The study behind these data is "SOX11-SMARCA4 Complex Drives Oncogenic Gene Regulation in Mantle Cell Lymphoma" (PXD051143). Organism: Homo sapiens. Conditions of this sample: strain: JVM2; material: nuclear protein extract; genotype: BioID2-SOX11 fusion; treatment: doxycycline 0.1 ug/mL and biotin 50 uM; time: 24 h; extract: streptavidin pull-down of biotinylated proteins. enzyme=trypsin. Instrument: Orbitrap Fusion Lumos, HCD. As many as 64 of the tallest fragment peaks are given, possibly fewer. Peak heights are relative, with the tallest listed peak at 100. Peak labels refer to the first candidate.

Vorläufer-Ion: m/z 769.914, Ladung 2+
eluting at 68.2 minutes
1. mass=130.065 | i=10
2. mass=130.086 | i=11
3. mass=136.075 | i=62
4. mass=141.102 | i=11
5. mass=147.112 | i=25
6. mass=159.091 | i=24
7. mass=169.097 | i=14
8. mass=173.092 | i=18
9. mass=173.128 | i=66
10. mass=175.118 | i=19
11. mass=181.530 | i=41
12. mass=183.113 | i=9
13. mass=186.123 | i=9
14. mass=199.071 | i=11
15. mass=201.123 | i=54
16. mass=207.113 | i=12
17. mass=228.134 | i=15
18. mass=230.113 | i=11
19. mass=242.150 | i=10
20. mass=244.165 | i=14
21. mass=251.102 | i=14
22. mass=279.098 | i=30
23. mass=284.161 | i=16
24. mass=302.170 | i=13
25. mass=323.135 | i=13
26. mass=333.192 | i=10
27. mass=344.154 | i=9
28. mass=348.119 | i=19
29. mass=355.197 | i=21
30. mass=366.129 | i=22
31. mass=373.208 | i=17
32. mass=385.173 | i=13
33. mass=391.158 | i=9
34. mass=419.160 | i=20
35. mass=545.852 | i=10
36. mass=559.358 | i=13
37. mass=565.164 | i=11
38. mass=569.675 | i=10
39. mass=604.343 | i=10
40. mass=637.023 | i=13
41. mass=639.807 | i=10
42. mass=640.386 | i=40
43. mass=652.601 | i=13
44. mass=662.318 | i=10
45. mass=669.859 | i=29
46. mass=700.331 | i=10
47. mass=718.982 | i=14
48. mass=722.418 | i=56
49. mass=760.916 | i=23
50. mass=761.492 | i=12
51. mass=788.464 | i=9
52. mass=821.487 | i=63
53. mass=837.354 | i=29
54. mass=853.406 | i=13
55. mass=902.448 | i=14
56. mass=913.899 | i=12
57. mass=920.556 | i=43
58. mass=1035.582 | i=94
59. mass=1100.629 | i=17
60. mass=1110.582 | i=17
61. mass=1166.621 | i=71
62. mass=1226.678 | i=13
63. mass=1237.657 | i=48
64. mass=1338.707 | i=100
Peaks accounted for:
136.075 Y immonium
173.092 internal TA
173.128 a2
175.118 y1
183.113 b2-H2O
201.123 b2
284.161 b3-H2O
302.170 b3
355.197 b4-H2O
373.208 b4
419.160 internal TAMD
559.358 y4
669.859 y11^2
700.331 b7-H2O
722.418 y5
760.916 parent-H2O^2
821.487 y6
920.556 y7
1035.582 y8
1166.621 y9
1237.657 y10
1338.707 y11
Proposed peptide: TVTAMDVVYALK[Lactyl]R, 75%
Precursor neutral mass: 1537.813 Da